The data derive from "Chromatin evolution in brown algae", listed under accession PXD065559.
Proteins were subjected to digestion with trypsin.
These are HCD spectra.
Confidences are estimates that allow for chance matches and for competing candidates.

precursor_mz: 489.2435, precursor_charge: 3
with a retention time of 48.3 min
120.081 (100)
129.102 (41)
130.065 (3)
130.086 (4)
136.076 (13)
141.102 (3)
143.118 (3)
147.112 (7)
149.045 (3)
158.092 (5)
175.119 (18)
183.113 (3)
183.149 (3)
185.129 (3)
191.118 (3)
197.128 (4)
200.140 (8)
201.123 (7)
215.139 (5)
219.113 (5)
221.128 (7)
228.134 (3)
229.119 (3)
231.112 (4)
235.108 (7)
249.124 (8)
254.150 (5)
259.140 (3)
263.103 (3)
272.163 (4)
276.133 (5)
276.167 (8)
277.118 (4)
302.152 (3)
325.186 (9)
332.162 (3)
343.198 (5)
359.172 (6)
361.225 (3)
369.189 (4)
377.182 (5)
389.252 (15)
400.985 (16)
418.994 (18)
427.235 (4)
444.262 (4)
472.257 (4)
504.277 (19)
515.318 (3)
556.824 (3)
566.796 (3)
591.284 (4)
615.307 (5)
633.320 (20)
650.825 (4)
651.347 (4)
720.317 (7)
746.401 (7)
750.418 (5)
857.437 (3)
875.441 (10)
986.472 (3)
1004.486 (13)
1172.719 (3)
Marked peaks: 120.081 Imm-F, 158.092 y1-NH3, 175.119 y1, 197.128 int. LT-H2O, 200.140 int. AK, 201.123 int. DL-CO, 215.139 int. LT, 229.119 int. DL, 235.108 a2, 259.140 y2-NH3, 263.103 b2, 276.167 y2, 389.252 y3, 504.277 y4, 566.796 y9 2+, 591.284 b5, 615.307 y5-H2O, 633.320 y5, 720.317 b6, 746.401 y6, 857.437 y7-H2O, 875.441 y7, 986.472 y8-H2O, 1004.486 y8
Assignment: [Formyl]-FSAKEELEDLTR (85%)
Chemical formula: C63H100N16O24; Theoretical neutral mass: 1464.7096 Da; Source protein: Cytochrome b559 subunit alpha (psbE, A0A6B7IKF4); Location: 71-82